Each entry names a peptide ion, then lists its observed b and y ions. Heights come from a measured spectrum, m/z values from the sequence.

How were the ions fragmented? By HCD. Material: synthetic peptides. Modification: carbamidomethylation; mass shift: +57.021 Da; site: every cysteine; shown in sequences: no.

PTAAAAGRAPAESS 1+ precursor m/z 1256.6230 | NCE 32
#1 199.108	3 = b2
#2 270.145	14 = b3
#3 341.182	27 = b4
#4 412.219	29 = b5
#5 483.256	28 = b6
#6 490.214	39 = y5
#7 540.278	7 = b7
#8 561.251	14 = y6
#9 696.379	100 = b8
#10 767.416	43 = b9
#11 774.374	12 = y8
#12 845.411	10 = y9
#13 916.448	9 = y10
#14 935.506	5 = b11
#15 987.485	7 = y11
#16 1058.522	11 = y12
#17 1064.548	81 = b12
#18 1151.580	28 = b13
#19 1159.570	5 = y13

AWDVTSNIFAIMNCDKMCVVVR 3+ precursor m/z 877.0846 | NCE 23
#1 175.119	8 = y1
#2 258.124	36 = b2
#3 373.151	44 = b3
#4 472.219	9 = b4
#5 573.267	8 = b5
#6 706.319	11 = y11++
#7 762.861	9 = y12++
#8 871.914	23 = y14++
#9 985.478	12 = y16++
#10 1028.994	28 = y17++
#11 1079.517	80 = y18++
#12 1129.052	28 = y19++
#13 1186.565	100 = y20++

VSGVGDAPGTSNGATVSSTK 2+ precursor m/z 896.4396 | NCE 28
#1 147.113	5 = y1
#2 244.129	9 = b3
#3 343.198	8 = b4
#4 422.225	11 = y4
#5 515.246	7 = b6
#6 586.283	14 = b7
#7 603.802	18 = y13++
#8 639.320	9 = y14++
#9 750.399	7 = y8
#10 803.389	12 = y18++
#11 864.442	38 = y9
#12 951.474	7 = y10
#13 1109.543	6 = y12
#14 1206.596	100 = y13
#15 1277.633	14 = y14
#16 1449.682	19 = y16

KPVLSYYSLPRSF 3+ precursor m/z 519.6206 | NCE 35
#1 166.086	2 = y1
#2 226.155	2 = b2
#3 253.118	1 = y2
#4 253.640	11 = y4++
#5 310.182	1 = y5++
#6 325.223	3 = b3
#7 409.219	2 = y3
#8 435.229	1 = y7++
#9 438.307	4 = b4
#10 469.753	1 = b8++
#11 506.272	100 = y4
#12 525.340	11 = b5
#13 619.356	11 = y5
#14 688.403	30 = b6
#15 696.388	1 = b12++
#16 706.388	36 = y6
#17 851.466	5 = b7
#18 869.452	5 = y7
#19 938.498	7 = b8
#20 1051.582	1 = b9

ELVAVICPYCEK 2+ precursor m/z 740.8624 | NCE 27
#1 147.113	5 = y1
#2 243.134	61 = b2
#3 342.202	30 = b3
#4 413.239	40 = b4
#5 428.670	4 = y6++
#6 436.186	8 = y3
#7 485.212	5 = y7++
#8 512.308	21 = b5
#9 534.746	3 = y8++
#10 599.249	4 = y4
#11 619.799	4 = y10++
#12 625.392	5 = b6
#13 696.302	63 = y5
#14 785.423	2 = b7
#15 856.333	78 = y6
#16 969.417	100 = y7
#17 1068.485	49 = y8
#18 1139.522	68 = y9
#19 1238.591	18 = y10

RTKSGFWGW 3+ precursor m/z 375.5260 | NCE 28
#1 205.097	100 = y1
#2 237.145	8 = b4++
#3 258.156	4 = b2
#4 262.119	59 = y2
#5 265.656	4 = b5++
#6 339.190	5 = b6++
#7 386.251	19 = b3
#8 432.230	11 = b7++
#9 448.198	4 = y3
#10 460.741	75 = b8++
#11 530.305	12 = b5
#12 677.373	18 = b6

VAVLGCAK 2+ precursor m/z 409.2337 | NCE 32
#1 147.113	7 = y1
#2 171.113	77 = b2
#3 218.150	19 = y2
#4 270.181	15 = b3
#5 274.647	2 = y5++
#6 324.181	1 = y6++
#7 378.181	19 = y3
#8 435.202	94 = y4
#9 548.286	100 = y5
#10 647.354	77 = y6
#11 718.392	49 = y7